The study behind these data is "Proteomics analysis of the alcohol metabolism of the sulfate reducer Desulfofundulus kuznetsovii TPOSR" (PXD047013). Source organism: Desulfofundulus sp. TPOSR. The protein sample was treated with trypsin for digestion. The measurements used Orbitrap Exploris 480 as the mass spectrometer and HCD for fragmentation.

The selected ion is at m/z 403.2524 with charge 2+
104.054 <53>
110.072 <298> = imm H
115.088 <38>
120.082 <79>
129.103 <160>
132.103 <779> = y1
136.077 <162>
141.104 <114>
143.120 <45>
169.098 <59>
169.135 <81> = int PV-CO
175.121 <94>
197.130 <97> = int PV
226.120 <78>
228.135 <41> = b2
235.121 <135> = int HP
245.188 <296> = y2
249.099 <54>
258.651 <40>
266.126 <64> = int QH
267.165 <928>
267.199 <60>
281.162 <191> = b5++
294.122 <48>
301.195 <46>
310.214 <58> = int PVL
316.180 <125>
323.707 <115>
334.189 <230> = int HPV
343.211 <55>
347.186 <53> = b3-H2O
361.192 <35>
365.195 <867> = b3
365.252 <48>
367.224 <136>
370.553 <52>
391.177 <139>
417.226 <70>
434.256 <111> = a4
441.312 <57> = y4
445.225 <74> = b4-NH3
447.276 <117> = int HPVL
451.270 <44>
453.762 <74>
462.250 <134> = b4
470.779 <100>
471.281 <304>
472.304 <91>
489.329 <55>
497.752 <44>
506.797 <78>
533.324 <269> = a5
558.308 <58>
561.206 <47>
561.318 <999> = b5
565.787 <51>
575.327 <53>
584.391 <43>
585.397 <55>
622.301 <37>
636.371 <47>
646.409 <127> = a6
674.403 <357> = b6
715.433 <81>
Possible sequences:
* VQHPVLL | 90%
Modified residues: none
Elemental formula: C38H64N10O9
Error: +5.5 ppm
Matched intensity: 57%
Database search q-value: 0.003
From protein: 3-deoxy-D-arabinoheptulosonate-7-phosphate synthase (SAMN02745219_02015, A0A1M6HH68)
Protein positions: 135-141
Measured neutral mass: 804.490 Da
Peptide ends: one end was not made by the enzyme
Order not fixed by the main ion series: V1-Q2